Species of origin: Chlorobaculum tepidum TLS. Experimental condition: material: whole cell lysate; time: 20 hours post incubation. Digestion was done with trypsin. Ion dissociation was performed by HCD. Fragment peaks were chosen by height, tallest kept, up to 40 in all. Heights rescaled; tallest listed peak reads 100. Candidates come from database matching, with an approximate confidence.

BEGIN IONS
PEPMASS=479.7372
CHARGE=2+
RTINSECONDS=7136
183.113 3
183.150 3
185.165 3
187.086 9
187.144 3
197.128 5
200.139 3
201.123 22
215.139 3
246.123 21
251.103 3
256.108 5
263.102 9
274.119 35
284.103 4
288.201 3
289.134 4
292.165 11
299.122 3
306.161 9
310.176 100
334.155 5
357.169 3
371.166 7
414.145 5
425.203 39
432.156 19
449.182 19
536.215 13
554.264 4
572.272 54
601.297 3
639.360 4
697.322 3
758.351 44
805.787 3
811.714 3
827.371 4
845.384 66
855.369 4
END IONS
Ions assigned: 310.18 is y(2) +YK, 425.20 is y(3) +D, 572.27 is y(4) +F, 758.35 is y(5) +W, 845.38 is y(6) +S, 201.12 is b(2) +LS, 292.17 is y(2)-H2O, 554.26 is y(4)-H2O, 371.17 is y(5)-NH3 2+, 827.37 is y(6)-H2O, 183.11 is b(2)-H2O, 246.12 is int SW-CO, 256.11 is int SW-H2O, 263.10 is int FD, 274.12 is int SW, 306.16 is int WF-CO, 334.16 is int WF, 449.18 is int WFD, 536.22 is int SWFD
Call: LSWFDYK (99%)
PTMs: none
Error: +0.2 ppm
Share of listed intensity explained: 83%
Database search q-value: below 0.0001
Species: Chlorobaculum tepidum
Residues the ladder does not order: Y6-K7